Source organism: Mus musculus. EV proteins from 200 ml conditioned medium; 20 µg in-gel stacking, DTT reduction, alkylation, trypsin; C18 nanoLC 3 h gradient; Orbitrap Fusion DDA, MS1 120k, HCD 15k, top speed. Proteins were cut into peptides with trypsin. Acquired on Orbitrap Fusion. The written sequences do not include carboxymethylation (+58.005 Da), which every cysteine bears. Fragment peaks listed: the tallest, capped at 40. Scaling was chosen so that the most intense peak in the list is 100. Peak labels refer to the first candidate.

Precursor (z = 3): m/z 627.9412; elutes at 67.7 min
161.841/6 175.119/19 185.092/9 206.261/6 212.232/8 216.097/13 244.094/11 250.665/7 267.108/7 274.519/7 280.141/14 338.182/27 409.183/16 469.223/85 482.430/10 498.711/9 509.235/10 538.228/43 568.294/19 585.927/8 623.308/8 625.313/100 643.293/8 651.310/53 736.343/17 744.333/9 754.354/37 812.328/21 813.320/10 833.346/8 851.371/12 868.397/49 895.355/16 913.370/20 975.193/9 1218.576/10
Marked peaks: 175.119 = y1; 338.182 = y2; 469.223 = y3; 568.294 = y4; 625.313 = y5; 754.354 = y6; 868.397 = y7; 280.141 = b3; 409.183 = b4; 538.228 = b5; 651.310 = b6; 812.328 = b7; 913.370 = b8; 736.343 = y6-H2O; 851.371 = y7-NH3; 895.355 = b8-H2O; 498.711 = b9-H2O(2+); 216.097 = int. TN; 244.094 = int. NE; 267.108 = int. HE; 509.235 = int. HEEI
Possible identities:
  AAHEEICTTNEGVMYR [99%]
Molecular formula: C77H120N22O29S2 | Monoisotopic mass: 1880.8033 Da | Mass error: -0.8 ppm | Explained intensity: 83% | Taxon: Mus musculus | Observed mass: 1880.802 Da | Cleavage: one end was not made by the enzyme